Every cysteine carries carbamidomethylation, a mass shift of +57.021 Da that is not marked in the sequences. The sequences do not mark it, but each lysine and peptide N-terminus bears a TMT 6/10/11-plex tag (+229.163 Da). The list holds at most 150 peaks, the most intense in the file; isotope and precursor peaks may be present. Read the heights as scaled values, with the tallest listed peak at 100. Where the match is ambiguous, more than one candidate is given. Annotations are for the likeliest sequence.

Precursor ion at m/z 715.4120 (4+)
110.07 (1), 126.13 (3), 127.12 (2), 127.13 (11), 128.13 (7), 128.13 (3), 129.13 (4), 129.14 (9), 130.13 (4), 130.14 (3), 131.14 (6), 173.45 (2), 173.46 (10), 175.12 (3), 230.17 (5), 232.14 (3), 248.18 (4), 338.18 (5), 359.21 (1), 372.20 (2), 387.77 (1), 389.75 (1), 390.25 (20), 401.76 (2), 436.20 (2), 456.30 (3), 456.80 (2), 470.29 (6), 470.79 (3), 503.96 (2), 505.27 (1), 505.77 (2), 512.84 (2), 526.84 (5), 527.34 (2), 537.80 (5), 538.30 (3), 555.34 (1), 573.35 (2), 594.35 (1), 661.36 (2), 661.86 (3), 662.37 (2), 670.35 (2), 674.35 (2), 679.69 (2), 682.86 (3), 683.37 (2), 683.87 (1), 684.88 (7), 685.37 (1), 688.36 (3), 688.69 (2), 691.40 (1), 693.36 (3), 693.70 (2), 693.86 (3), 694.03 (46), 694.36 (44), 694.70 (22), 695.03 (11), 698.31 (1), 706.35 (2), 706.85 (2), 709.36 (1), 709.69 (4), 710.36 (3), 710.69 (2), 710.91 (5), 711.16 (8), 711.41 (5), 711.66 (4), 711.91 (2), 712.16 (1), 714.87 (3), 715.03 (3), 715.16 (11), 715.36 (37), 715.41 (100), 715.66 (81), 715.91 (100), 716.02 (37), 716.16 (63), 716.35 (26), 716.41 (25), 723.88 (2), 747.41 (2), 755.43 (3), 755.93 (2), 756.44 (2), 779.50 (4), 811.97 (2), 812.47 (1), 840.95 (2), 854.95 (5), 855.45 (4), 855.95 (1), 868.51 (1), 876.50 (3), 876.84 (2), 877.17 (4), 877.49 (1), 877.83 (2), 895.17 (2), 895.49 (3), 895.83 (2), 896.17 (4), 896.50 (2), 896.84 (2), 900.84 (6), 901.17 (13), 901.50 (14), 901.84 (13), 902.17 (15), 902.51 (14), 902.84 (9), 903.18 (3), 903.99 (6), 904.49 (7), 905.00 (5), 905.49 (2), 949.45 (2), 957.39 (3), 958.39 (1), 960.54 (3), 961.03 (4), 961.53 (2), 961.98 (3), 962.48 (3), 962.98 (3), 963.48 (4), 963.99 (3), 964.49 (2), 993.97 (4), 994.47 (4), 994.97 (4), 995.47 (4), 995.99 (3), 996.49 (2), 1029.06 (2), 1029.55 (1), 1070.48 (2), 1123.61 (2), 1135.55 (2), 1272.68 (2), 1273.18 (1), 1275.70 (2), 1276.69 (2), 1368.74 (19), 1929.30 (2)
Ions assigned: 175.12 (y1), 232.14 (y2), 1123.61 (y7), 903.99 (y14(2+)), 960.54 (y15(2+)), 1029.06 (y16(2+)), 401.76 (b3(2+)), 470.29 (b4(2+)), 526.84 (b5(2+)), 555.34 (b6(2+)), 691.40 (b9(2+)), 755.43 (b10(2+)), 503.96 (b10(3+)), 811.97 (b11(2+)), 868.51 (b12(2+)), 876.50 (b17(3+)), 710.91 (prec-H2O(4+)), 711.16 (prec-NH3(4+)), 715.41 (prec(4+)), 110.07 (imm. H), 230.17 (intact tag), 126.13 (reporter ion), 127.12 (reporter ion), 127.13 (reporter ion), 128.13 (reporter ion), 128.13 (reporter ion), 129.13 (reporter ion), 129.14 (reporter ion), 130.13 (reporter ion), 130.14 (reporter ion), 131.14 (reporter ion), 470.79 (b4(2+) isotope), 527.34 (b5(2+) isotope), 711.41 (prec-NH3(4+) isotope), 711.66 (prec-NH3(4+) 2nd isotope), 711.91 (prec-NH3(4+) 3rd isotope), 715.66 (prec(4+) isotope), 715.91 (prec(4+) 2nd isotope), 716.16 (prec(4+) 3rd isotope), 755.93 (b10(2+) isotope), 756.44 (b10(2+) 2nd isotope), 812.47 (b11(2+) isotope), 876.84 (b17(3+) isotope), 877.17 (b17(3+) 2nd isotope), 877.49 (b17(3+) 3rd isotope), 904.49 (y14(2+) isotope), 905.00 (y14(2+) 2nd isotope), 905.49 (y14(2+) 3rd isotope), 1029.55 (y16(2+) isotope)
Proposed sequence: SKQHLGGSQQLLNYKQEGR
Estimated probability: 99%
Alternative assignments: n/a
Mods: only the fixed ones | Calculated mass: 2857.6131 Da | Mass error: +2.0 ppm | Explained intensity: 46% | Protein match: Semenogelin-2 (SEMG2, Q02383) | Location: 96-114 | Measured neutral mass: 2857.619 Da

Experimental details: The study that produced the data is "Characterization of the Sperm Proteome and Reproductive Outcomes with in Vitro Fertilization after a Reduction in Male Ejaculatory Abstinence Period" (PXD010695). The origin of the sample is Homo sapiens. Sample conditions: material: sperm from semen; clinical group: normal. The digest was prepared with trypsin. Setup: Orbitrap Fusion, HCD.